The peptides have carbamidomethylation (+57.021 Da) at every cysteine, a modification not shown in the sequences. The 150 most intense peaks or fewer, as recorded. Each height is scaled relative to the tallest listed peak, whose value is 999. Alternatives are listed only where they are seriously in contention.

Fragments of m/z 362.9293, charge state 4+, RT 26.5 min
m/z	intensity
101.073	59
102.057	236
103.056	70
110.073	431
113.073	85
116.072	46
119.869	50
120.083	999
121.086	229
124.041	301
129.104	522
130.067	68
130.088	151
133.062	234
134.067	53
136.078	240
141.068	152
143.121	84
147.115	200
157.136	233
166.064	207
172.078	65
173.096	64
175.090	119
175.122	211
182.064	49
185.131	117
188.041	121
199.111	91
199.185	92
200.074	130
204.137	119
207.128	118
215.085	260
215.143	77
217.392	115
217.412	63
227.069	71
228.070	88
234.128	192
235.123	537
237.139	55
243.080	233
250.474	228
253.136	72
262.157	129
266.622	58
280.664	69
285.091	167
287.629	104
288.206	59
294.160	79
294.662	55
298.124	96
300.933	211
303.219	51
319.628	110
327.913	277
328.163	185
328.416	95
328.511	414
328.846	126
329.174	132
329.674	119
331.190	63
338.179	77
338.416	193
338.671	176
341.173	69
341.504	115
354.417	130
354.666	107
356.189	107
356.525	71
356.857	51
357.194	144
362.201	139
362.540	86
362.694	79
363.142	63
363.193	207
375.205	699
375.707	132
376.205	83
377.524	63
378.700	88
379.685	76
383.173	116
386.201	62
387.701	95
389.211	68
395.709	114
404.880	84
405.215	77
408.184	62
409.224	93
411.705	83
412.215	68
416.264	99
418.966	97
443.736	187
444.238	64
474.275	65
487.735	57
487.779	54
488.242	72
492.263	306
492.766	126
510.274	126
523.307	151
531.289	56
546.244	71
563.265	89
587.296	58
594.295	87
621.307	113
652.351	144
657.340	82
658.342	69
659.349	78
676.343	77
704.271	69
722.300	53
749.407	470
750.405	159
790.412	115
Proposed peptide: NFGM(ox)PHPEGYRK, probability 99%
Mods: oxidation on M4 | Chemical formula: C64H93N19O18S | Calculated monoisotopic mass: 1447.6667 Da | Precursor mass error: +14.8 ppm | Cleavages seen: 9 of 11 | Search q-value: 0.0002 | Source protein: Acetyl-coenzyme A carboxylase carboxyl transferase subunit alpha (accA, A0A1D2LE85) | Position in protein: 127-138
Peak identities: [(120.083, "imm F"), (375.205, "y6²⁺"), (129.104, "y1-H2O"), (749.407, "y6"), (110.073, "imm H"), (328.511, "y8³⁺"), (492.263, "y8²⁺"), (136.078, "imm Y"), (102.057, "imm E"), (121.086, "imm F isotope"), (250.474, "y6³⁺"), (147.115, "y1"), (234.128, "a2"), (443.736, "y7²⁺"), (750.405, "y6 isotope"), (523.307, "y4"), (130.088, "y1-NH3"), (652.351, "y5"), (375.707, "y6²⁺ isotope"), (262.157, "y4²⁺"), (492.766, "y8²⁺ isotope"), (328.846, "y8³⁺ isotope"), (594.295, "y10²⁺"), (376.205, "y6²⁺ 2nd isotope"), (444.238, "y7²⁺ isotope"), (377.524, "y9³⁺"), (303.219, "y2")]

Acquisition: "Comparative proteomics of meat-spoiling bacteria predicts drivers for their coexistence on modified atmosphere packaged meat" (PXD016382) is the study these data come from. Sample details: material: bacterial cells; medium: meat simulation medium; time: exponential growth phase. Digestion was done with trypsin. The mass spectrometer used was Q Exactive HF-X, with HCD as the fragmentation method.